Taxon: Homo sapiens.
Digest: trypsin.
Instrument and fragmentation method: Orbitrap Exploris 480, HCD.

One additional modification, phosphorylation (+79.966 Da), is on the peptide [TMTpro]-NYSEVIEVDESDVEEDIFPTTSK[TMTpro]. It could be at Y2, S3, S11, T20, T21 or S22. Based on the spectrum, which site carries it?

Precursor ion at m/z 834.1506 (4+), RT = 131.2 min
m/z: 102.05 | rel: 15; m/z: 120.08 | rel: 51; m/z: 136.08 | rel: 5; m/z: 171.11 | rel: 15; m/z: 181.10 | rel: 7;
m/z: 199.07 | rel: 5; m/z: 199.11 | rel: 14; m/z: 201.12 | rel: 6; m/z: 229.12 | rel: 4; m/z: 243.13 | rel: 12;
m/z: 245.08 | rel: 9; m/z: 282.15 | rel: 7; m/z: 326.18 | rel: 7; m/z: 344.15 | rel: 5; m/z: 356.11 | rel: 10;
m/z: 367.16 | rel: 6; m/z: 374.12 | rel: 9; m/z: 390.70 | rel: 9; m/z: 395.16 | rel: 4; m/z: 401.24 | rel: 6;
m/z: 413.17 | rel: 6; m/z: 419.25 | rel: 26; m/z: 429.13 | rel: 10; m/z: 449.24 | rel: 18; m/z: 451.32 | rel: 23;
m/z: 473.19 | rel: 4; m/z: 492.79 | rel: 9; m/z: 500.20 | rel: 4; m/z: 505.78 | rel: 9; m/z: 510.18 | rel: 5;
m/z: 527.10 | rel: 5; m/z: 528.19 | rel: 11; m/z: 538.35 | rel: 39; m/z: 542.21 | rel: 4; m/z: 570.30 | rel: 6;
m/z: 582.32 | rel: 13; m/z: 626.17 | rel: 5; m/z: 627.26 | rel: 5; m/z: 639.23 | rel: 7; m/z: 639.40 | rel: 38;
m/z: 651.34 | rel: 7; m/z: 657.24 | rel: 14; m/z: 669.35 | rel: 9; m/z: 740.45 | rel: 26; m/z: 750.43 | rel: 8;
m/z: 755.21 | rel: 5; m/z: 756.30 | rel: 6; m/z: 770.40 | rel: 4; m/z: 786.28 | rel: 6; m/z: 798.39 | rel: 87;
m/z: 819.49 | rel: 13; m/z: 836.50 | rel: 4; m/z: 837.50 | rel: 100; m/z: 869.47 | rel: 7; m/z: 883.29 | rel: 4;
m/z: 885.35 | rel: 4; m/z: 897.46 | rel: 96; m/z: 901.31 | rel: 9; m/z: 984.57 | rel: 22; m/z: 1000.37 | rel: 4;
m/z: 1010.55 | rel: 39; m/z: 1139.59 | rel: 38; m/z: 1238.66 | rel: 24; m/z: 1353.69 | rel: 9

Ion(s) b4+ at 798.39, b5+ at 897.46 and b6+ at 1010.55: match for S11, no match for S3. A modification at S11 accounts for b4+ at 798.39, b5+ at 897.46 and b6+ at 1010.55, whereas one at Y2 does not. Compatible with y4+ at 740.45, y5+ at 837.50 and y6+ at 984.57: S11. Not compatible: T20. [TMTpro]-NYSEVIEVDES[Phospho]DVEEDIFPTTSK[TMTpro], with S11 as the site.

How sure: 99%
Fragment matches: [(837.50, "y5+"), (897.46, "b5+"), (798.39, "b4+"), (120.08, "imm(F)"), (1010.55, "b6+"), (538.35, "y2+"), (639.40, "y3+"), (1139.59, "b7+"), (740.45, "y4+"), (419.25, "b1+"), (1238.66, "b8+"), (451.32, "y1+"), (984.57, "y6+"), (171.11, "internal PT-CO"), (102.05, "imm(E)"), (199.11, "internal PT"), (582.32, "b2+"), (819.49, "y5-H2O+"), (243.13, "internal IE"), (356.11, "internal EED-H2O"), (374.12, "internal EED"), (669.35, "b3+"), (492.79, "y6++"), (245.08, "internal DE"), (1353.69, "b9+"), (869.47, "a5+"), (651.34, "b3-H2O+"), (181.10, "internal PT-H2O"), (201.12, "internal EV-CO"), (527.10, "internal DES[Phospho]D"), (136.08, "imm(Y)"), (344.15, "internal EVD"), (770.40, "a4+"), (473.19, "internal EVDE"), (229.12, "internal EV")]